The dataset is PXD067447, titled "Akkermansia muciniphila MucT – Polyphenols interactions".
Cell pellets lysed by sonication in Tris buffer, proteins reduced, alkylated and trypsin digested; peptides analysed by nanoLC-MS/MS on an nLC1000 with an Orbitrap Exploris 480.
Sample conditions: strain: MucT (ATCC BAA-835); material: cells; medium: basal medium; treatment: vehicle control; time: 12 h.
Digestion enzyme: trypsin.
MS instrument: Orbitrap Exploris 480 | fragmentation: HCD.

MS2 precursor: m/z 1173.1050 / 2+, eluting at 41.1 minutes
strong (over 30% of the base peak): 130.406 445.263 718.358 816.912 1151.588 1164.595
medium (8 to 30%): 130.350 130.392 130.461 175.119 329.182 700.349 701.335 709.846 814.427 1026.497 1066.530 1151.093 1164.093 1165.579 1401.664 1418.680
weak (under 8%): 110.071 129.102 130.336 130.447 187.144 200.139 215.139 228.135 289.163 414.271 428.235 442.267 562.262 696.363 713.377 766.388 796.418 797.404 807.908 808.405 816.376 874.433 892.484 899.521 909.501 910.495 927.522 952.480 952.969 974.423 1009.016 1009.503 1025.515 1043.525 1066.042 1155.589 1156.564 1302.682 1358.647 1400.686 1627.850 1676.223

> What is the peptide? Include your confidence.
TINIGVDTLPMFPLDASDRNR
Conf.: 99%

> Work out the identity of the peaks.
175.119 -> y1, 187.144 -> a2, 200.139 -> int IN-CO, 215.139 -> b2, 228.135 -> int IN, 289.163 -> y2, 329.182 -> b3, 414.271 -> a4, 428.235 -> y3-NH3, 442.267 -> b4, 445.263 -> y3, 696.363 -> b7-NH3, 700.349 -> y6-H2O, 701.335 -> y6-NH3, 709.846 -> y12++, 713.377 -> b7, 718.358 -> y6, 766.388 -> y13++, 796.418 -> b8-H2O, 797.404 -> b8-NH3, 807.908 -> y14-H2O++, 808.405 -> y14-NH3++, 814.427 -> b8, 816.912 -> y14++, 874.433 -> y15++, 899.521 -> a9, 909.501 -> b9-H2O, 910.495 -> b9-NH3, 927.522 -> b9, 952.480 -> y17++, 1009.016 -> y18++, 1025.515 -> y9-H2O, 1026.497 -> y9-NH3, 1043.525 -> y9, 1066.042 -> y19++, 1164.093 -> parent-H2O++, 1164.595 -> parent-NH3++, 1302.682 -> b12, 1400.686 -> y12-H2O, 1401.664 -> y12-NH3, 1418.680 -> y12, 1627.850 -> b15

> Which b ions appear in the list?
b2, b3, b4, b7, b8, b9, b12 and b15.